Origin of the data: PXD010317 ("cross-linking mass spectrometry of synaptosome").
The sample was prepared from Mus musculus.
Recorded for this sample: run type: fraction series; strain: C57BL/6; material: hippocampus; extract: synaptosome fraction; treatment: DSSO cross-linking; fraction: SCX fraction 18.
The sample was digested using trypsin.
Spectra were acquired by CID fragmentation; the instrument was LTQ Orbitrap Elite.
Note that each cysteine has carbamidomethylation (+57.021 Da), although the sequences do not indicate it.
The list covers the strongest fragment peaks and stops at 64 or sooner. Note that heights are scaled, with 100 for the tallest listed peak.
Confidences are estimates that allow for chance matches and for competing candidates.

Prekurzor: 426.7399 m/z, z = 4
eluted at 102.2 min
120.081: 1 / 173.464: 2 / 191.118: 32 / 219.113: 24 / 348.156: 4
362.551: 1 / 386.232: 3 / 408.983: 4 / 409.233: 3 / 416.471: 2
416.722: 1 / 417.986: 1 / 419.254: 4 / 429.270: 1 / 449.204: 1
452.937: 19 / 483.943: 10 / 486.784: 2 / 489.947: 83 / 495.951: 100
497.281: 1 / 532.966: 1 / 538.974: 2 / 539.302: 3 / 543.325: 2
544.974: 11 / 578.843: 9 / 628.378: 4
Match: AFETVAIDRLDRIGK, 0.55; else AFETVALDRLDRIGK, 0.40
These differ only by I and L, which have the same mass.
Interpreted peaks, assuming the first:
* 429.27 = y7++
* 486.78 = y8++
* 543.33 = y9++
* 362.55 = y9+++
* 578.84 = y10++
* 386.23 = y10+++
* 628.38 = y11++
* 419.25 = y11+++
* 452.94 = y12+++
* 495.95 = y13+++
* 544.97 = y14+++
* 408.98 = y14++++
* 219.11 = b2
* 348.16 = b3
* 449.20 = b4
* 191.12 = a2
* 120.08 = imm. F
* 409.23 = y14++++ iso1